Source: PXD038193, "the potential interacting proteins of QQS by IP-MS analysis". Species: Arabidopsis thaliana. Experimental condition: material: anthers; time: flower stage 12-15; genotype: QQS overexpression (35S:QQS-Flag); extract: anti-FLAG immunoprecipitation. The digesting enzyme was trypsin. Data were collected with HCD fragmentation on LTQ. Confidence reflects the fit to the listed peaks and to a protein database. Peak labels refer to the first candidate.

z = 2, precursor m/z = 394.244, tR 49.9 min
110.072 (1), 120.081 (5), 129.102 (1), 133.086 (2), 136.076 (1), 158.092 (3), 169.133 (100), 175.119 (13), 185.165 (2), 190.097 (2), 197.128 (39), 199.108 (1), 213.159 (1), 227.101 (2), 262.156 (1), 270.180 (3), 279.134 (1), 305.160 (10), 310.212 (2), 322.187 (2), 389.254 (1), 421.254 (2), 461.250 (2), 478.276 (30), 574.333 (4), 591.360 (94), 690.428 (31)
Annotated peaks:
175.119: y1
322.187: y2
421.254: y3
591.360: y5
197.128: b2
158.092: y1-NH3
305.160: y2-NH3
574.333: y5-NH3
169.133: a2
270.180: int. AVV
120.081: imm(F)
Top candidate: VPAVVFR [strong] or PVAVVFR [very weak]
Molecular formula: C38H62N10O8
Monoisotopic mass: 786.4752 Da
Intensity explained: 77%
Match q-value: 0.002
Order not fixed by the main ion series: V1-P2, A3-V4